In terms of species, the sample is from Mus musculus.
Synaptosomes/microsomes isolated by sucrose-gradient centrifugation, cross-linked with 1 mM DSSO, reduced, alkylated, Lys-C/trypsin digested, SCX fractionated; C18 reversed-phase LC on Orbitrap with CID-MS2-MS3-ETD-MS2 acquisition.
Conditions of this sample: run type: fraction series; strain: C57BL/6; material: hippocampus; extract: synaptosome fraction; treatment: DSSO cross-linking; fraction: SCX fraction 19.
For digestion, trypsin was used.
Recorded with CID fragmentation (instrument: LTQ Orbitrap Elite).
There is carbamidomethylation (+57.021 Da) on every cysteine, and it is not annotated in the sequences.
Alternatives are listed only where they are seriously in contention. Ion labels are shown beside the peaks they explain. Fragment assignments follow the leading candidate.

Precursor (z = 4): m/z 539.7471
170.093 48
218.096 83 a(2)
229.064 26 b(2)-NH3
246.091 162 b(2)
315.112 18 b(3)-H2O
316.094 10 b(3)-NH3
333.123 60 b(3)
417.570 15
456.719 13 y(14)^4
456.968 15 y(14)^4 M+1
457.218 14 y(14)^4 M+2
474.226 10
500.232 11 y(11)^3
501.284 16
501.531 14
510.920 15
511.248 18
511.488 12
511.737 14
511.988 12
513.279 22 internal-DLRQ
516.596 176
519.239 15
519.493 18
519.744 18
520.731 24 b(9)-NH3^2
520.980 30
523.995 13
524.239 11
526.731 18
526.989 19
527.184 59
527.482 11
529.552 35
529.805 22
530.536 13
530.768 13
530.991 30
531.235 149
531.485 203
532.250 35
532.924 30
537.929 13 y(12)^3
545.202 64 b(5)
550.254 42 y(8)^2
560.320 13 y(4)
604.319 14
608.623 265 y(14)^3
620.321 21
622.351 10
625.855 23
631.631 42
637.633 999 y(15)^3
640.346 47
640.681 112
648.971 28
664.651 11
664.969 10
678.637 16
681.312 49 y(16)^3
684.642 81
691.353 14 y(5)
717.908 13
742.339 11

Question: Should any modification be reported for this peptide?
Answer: Yes. Mods: oxidation on M12.

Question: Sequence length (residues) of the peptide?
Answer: 17 amino acid residues.

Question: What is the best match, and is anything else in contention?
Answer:
1. NMSPDLRQDFNM(ox)MEQRK (confidence 90%)
2. NMSPDLRQDFNMM(ox)EQRK (confidence 10%)